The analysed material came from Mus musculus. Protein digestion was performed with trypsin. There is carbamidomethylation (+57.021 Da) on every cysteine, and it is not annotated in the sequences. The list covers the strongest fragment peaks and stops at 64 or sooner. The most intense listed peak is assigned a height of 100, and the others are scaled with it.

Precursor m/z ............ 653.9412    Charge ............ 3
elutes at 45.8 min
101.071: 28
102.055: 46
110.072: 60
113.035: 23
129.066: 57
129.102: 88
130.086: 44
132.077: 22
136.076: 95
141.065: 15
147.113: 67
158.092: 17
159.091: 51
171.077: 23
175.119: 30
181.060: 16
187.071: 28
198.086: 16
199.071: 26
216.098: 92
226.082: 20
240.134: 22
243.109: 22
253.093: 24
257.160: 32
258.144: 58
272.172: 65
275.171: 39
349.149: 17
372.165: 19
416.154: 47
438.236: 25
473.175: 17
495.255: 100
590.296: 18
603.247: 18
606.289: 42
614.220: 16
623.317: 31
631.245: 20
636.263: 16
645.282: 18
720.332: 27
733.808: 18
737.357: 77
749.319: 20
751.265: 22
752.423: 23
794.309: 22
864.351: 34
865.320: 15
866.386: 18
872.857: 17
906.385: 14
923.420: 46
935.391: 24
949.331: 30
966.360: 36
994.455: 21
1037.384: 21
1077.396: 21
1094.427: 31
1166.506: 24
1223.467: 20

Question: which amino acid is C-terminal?
The residue is lysine (K).

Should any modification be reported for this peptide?
The answer is no.

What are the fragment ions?
147.113 -> y1 +K | 275.171 -> y2 +Q | 438.236 -> y3 +Y | 495.255 -> y4 +G | 623.317 -> y5 +Q | 737.357 -> y6 +N | 866.386 -> y7 +E | 923.420 -> y8 +G | 994.455 -> y9 +A | 1166.506 -> y11 +GD | 733.808 -> y13++ +HY | 872.857 -> y15++ +YD | 216.098 -> b2 +TN | 631.245 -> b5 +YDH | 794.309 -> b6 +Y | 966.360 -> b8 +GD | 1037.384 -> b9 +A | 1094.427 -> b10 +G | 1223.467 -> b11 +E | 129.102 -> y1-H2O | 130.086 -> y1-NH3 | 257.160 -> y2-H2O | 258.144 -> y2-NH3 | 606.289 -> y5-NH3 | 720.332 -> y6-NH3 | 906.385 -> y8-NH3 | 864.351 -> y15-NH3++ | 198.086 -> b2-H2O | 199.071 -> b2-NH3 | 614.220 -> b5-NH3 | 949.331 -> b8-NH3 | 1077.396 -> b10-NH3 | 603.247 -> a5 | 129.066 -> AG internal | 187.071 -> DA internal | 243.109 -> NQ internal | 253.093 -> DH internal | 349.149 -> QGY internal | 416.154 -> YDH internal | 473.175 -> DHYG internal | 101.071 -> Imm-Q | 102.055 -> Imm-E | 110.072 -> Imm-H | 136.076 -> Imm-Y

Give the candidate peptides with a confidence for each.
TNYDHYGDAGENQGYQK 99%

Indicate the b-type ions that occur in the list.
b2, b5, b6, b8, b9, b10 and b11.